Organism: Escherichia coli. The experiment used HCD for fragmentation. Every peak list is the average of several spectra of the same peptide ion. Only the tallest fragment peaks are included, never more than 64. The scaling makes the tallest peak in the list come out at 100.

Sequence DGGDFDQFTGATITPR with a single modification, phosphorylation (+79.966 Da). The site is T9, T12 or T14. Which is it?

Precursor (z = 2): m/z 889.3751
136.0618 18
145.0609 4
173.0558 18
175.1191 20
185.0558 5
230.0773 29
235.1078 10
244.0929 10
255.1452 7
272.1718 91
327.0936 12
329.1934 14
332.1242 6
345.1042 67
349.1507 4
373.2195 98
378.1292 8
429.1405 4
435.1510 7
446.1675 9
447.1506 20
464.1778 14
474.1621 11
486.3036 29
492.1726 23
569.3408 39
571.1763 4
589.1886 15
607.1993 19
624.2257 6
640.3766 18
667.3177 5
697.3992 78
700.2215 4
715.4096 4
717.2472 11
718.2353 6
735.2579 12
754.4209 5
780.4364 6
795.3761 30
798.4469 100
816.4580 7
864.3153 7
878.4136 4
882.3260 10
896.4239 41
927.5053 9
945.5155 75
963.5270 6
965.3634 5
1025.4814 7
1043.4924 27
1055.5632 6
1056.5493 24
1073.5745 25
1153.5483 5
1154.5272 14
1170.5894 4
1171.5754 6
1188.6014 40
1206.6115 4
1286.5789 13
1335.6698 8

T12 bears the modification, and the peptide is DGGDFDQFTGAT(ph)ITPR. Fits T12, not T14: y3 at 373.2195 and y4 at 486.3036. ion(s): y5 at 667.3177 and y7 at 795.3761 | fits: T12 | does not fit: T9.

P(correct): 0.95
Assignments: 175.1191 -> y1, 272.1718 -> y2, 373.2195 -> y3, 486.3036 -> y4, 667.3177 -> y5, 795.3761 -> y7, 896.4239 -> y8, 1043.4924 -> y9, 1286.5789 -> y11, 173.0558 -> b2, 230.0773 -> b3, 345.1042 -> b4, 492.1726 -> b5, 607.1993 -> b6, 735.2579 -> b7, 882.3260 -> b8, 255.1452 -> y2-NH3, 569.3408 -> y5-H3PO4, 640.3766 -> y6-H3PO4, 697.3992 -> y7-H3PO4, 798.4469 -> y8-H3PO4, 878.4136 -> y8-H2O, 945.5155 -> y9-H3PO4, 1025.4814 -> y9-H2O, 1073.5745 -> y10-H3PO4, 1153.5483 -> y10-H2O, 1154.5272 -> y10-NH3, 1188.6014 -> y11-H3PO4, 1335.6698 -> y12-H3PO4, 327.0936 -> b4-H2O, 474.1621 -> b5-H2O, 589.1886 -> b6-H2O, 717.2472 -> b7-H2O, 718.2353 -> b7-NH3, 864.3153 -> b8-H2O, 965.3634 -> b9-H2O, 145.0609 -> a2, 464.1778 -> a5, 244.0929 -> internal DQ, 378.1292 -> internal DFD, 435.1510 -> internal GDFD